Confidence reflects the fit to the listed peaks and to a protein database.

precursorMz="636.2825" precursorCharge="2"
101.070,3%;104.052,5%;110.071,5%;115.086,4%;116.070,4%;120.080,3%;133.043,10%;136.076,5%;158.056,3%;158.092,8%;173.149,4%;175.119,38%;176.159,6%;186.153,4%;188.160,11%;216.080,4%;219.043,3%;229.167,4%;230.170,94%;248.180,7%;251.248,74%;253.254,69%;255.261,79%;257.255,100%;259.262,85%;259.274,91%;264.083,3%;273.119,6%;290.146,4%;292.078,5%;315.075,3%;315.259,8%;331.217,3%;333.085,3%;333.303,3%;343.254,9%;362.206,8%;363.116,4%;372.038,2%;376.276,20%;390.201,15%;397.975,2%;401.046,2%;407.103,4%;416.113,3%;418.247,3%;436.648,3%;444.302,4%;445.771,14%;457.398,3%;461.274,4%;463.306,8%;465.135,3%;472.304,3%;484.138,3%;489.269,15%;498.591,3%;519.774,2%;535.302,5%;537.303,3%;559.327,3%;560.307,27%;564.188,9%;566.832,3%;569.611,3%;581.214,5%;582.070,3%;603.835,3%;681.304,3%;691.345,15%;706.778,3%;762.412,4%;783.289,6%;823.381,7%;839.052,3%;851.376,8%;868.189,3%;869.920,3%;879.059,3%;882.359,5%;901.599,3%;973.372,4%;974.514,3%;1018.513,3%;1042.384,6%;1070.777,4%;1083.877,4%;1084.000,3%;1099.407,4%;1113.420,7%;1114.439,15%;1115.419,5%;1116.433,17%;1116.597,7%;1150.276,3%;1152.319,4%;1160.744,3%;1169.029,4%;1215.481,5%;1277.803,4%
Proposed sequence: (+229.16)-C(+57.02)VAMC(+57.02)MDR (prob. 99%)
Modified residues: a TMT 6/10/11-plex tag on the N-terminus, carbamidomethylation on C1 and carbamidomethylation on C5
Formula: C46[13C]4H87N14[15N]O15S4
Calculated mass: 1270.5493 Da
Matched intensity: 25%
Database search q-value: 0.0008
Organism: Mytilus galloprovincialis
Measured neutral mass: 1270.550 Da
Stretches of unproven order: none
Labelled peaks:
  104.052 imm M
  133.043 imm C(cam)
  158.092 y1-NH3
  175.119 y1
  230.170 cleaved tag
  273.119 y2-NH3
  290.146 y2
  362.206 a1
  390.201 b1
  461.274 a2
  489.269 b2
  560.307 b3
  564.188 y4-NH3
  581.214 y4
  691.345 b4
  783.289 y6
  823.381 a5
  851.376 b5
  882.359 y7

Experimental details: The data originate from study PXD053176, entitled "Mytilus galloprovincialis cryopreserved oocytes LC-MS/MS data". Sample: Mytilus galloprovincialis. The sample: material: oocytes; multiplexed conditions: seawater control, DMSO 1.5 M, ethylene glycol 1.5 M, each cryoprotectant with flash freezing or monitored slow freezing; fraction: 4. The peptides result from digestion with trypsin. Measurements were performed with LTQ Orbitrap Elite as the instrument.